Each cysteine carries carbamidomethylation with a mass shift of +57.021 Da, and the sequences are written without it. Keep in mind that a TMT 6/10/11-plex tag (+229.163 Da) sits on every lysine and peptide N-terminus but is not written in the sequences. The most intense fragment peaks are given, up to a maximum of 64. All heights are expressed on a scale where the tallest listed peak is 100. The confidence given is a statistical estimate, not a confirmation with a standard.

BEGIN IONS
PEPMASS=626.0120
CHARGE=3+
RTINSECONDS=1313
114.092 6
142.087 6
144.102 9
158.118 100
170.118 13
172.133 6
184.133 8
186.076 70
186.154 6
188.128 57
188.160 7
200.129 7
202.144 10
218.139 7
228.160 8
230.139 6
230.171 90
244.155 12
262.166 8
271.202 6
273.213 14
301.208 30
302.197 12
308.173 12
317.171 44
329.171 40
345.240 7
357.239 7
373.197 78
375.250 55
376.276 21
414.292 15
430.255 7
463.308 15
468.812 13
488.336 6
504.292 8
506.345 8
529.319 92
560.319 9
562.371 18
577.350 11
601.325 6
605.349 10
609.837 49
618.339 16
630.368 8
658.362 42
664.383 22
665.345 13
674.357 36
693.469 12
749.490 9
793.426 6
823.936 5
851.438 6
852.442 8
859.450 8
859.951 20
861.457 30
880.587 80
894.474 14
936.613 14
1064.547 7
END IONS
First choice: ALDEPARTESNSK (high)
Mods: only the fixed ones; Error: +2.0 ppm; Explained intensity: 35%; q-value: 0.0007; Neutral mass: 1875.014 Da; Order not shown by the fragments: P5-R7
Matched peaks: 376.276: y1 | 463.308: y2 | 577.350: y3 | 664.383: y4 | 793.426: y5 | 894.474: y6 | 609.837: y9^2+ | 674.357: y10^2+ | 301.208: b1 | 414.292: b2 | 529.319: b3 | 658.362: b4 | 560.319: y3-NH3 | 601.325: y9-NH3^2+ | 273.213: a1 | 630.368: a4 | 230.171: intact tag

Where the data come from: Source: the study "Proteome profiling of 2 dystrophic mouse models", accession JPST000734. The sample material stems from Mus musculus. Sample details: strain: C57BL/6 background; material: tibialis anterior muscle; health: mixed: healthy and Duchenne muscular dystrophy models; time: 16 weeks of age; multiplexed genotypes: wild type, mdx, mdx52 (3 mice each); fraction: IEF fraction 57. Protease for the digest: trypsin. Mass spectrometer Q Exactive, fragmentation HCD.